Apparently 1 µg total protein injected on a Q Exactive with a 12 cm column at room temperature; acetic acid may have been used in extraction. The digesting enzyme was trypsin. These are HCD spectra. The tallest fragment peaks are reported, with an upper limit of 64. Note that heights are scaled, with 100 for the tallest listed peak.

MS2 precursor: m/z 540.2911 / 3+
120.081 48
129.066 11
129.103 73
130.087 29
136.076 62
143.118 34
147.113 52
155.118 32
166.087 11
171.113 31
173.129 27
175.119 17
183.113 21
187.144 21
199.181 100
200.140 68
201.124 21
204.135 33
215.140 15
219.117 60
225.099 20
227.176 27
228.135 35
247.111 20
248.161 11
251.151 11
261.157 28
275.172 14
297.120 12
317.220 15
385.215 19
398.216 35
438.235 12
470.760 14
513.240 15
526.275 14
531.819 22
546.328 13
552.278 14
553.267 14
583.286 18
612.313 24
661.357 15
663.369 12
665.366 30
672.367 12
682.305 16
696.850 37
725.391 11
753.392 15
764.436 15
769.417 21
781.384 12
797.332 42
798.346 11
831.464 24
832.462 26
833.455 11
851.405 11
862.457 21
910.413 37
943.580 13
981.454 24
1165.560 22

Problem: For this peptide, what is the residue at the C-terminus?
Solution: K, lysine.

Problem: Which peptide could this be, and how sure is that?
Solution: IINIDSTHIVDHNK (almost certain)

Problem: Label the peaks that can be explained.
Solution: y1 +K 147.113; y2 +N 261.157; y3 +H 398.216; y4 +D 513.240; y5 +V 612.313; y6 +I 725.391; y7 +H 862.457; y10 +DST 1165.560; y10++ 583.286; y12++ +NI 696.850; y13++ +I 753.392; b2 +II 227.176; y1-H2O 129.103; y1-NH3 130.087; a2 199.181
Further peaks fit a co-eluting peptide: VAIDEDGFSK [z=2] - b2 171.113; y4 438.235; y5 553.267; y6 682.305; y7 797.332; y8 910.413; y9 981.454